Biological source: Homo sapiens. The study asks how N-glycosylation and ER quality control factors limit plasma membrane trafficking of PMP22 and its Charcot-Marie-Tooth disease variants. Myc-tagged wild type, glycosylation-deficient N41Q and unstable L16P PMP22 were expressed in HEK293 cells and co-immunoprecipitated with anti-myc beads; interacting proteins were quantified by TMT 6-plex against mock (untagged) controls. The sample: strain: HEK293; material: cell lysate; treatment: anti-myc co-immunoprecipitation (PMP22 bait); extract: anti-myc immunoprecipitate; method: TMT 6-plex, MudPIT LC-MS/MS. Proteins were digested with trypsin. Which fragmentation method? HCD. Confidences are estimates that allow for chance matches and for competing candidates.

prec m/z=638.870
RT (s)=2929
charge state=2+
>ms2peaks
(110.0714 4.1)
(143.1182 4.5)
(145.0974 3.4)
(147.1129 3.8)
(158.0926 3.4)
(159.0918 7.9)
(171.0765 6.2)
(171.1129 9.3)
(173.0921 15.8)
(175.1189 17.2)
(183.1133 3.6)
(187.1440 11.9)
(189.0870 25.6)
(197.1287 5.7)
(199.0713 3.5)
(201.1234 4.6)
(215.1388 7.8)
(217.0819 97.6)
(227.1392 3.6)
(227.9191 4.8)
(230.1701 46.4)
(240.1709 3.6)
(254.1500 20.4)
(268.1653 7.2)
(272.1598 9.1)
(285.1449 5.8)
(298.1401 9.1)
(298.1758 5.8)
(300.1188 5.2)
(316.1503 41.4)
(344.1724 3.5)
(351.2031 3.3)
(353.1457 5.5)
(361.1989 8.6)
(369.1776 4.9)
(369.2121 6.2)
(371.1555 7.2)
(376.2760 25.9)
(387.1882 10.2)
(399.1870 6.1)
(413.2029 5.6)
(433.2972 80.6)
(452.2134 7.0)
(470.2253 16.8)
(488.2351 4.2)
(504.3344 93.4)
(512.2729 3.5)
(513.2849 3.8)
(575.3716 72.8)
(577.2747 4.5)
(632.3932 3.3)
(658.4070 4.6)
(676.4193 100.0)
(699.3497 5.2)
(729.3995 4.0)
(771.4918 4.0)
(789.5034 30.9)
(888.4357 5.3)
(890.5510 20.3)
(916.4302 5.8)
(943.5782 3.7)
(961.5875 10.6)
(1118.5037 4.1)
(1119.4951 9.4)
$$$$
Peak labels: 143.1182 int. VA-CO; 145.0974 int. AT-CO; 171.1129 int. VA; 173.0921 int. AT; 187.1440 int. TL-CO; 189.0870 a2; 197.1287 int. TL-H2O; 199.0713 b2-H2O; 215.1388 int. TL; 217.0819 b2; 230.1701 tag ion; 254.1500 int. VAT-H2O; 272.1598 int. VAT; 298.1401 b3-H2O; 316.1503 b3; 369.1776 b4-H2O; 376.2760 y1; 387.1882 b4; 433.2972 y2; 470.2253 b5-H2O; 488.2351 b5; 504.3344 y3; 575.3716 y4; 658.4070 y5-H2O; 676.4193 y5; 771.4918 y6-H2O; 789.5034 y6; 890.5510 y7; 943.5782 y8-H2O; 961.5875 y8
Best match: SEVATLTAAGK(tmt)
Assignment confidence: 0.99
Modified residues: a TMT 6/10/11-plex tag on K11
Molecular formula: C52[13C]4H98N13[15N]O19
Matched intensity: 81%
Bonds covered: 9 of 10
Source protein: ATP synthase F(1) complex subunit gamma, mitochondrial (ATP5F1C, P36542)
Location: 116-126
Measured neutral mass: 1275.725 Da